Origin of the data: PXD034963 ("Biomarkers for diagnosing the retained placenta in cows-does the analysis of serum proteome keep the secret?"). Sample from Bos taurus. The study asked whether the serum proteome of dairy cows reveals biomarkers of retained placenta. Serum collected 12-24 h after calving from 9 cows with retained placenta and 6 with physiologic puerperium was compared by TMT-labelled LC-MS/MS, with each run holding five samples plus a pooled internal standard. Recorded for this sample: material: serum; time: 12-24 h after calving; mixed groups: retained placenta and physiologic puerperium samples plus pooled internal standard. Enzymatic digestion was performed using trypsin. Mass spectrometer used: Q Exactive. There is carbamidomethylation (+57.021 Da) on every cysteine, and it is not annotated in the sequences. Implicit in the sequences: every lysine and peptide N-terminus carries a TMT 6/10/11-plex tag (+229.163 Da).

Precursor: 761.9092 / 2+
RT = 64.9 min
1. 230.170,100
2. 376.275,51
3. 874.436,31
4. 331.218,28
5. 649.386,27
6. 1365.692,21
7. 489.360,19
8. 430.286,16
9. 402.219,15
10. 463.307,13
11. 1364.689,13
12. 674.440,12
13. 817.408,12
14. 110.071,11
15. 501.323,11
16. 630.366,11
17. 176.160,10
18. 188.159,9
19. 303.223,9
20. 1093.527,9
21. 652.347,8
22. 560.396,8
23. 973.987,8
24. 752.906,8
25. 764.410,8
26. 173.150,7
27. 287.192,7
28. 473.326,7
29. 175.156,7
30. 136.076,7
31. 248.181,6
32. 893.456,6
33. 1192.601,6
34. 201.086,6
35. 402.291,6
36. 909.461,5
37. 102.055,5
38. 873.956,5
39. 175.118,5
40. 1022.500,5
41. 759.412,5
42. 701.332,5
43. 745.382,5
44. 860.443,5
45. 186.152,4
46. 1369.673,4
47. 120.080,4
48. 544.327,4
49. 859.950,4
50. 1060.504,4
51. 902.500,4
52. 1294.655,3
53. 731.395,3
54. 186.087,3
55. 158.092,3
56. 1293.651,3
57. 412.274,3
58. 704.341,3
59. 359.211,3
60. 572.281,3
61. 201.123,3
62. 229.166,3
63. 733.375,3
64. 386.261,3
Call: TVAEEDWSK (prob. 0.99)
PTMs: only the fixed ones
Mass error: -2.8 ppm
Backbone bonds with an ion: 8 of 8
Interpreted peaks: y1 at 376.275 | y2 at 463.307 | y3 at 649.386 | y4 at 764.410 | y5 at 893.456 | y6 at 1022.500 | y7 at 1093.527 | y8 at 1192.601 | b1 at 331.218 | b2 at 430.286 | b3 at 501.323 | b4 at 630.366 | b5 at 759.412 | b6 at 874.436 | b2-H2O at 412.274 | a1 at 303.223 | a2 at 402.291 | a3 at 473.326 | precursor-H2O^2+ at 752.906 | AE internal at 201.086 | immonium E at 102.055 | intact tag at 230.170